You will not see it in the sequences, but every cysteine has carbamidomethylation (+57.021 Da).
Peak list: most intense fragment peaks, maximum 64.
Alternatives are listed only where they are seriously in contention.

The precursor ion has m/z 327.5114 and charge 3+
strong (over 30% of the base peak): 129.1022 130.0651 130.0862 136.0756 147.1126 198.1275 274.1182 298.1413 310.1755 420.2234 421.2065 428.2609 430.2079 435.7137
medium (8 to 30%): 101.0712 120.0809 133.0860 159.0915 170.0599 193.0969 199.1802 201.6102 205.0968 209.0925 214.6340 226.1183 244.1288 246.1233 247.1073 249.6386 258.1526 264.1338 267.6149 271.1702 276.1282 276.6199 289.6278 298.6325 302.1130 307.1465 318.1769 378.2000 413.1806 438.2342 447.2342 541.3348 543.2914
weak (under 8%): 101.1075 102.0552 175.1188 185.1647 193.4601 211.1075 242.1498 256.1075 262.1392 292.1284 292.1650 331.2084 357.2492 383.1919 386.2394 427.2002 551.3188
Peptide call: KN[Deamidated]WIQYK
Certainty: high, 99%
Modifications: deamidation on N2
Molecular formula: C47H69N11O12
Monoisotopic mass: 979.5127 Da
Error: -0.4 ppm
Explained intensity: 44%
Species: Homo sapiens
Residues the ladder does not order: K1-N2
Identified fragments: 101.0712 immonium Q, 101.1075 a1, 129.1022 y1-H2O, 130.0862 y1-NH3, 136.0756 immonium Y, 147.1126 y1, 159.0915 immonium W, 211.1075 y3-NH3^2+, 226.1183 b2-H2O, 244.1288 b2, 292.1650 y2-H2O, 310.1755 y2, 413.1806 b3-NH3, 420.2234 y3-H2O, 421.2065 y3-NH3, 430.2079 b3, 438.2342 y3, 543.2914 b4, 551.3188 y4

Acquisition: Derived from Homo sapiens. Sample details: material: blood plasma; clinical group: obesity; extract: undepleted plasma digest. The peptides come from proteins digested with trypsin. Peptide fragmentation: HCD.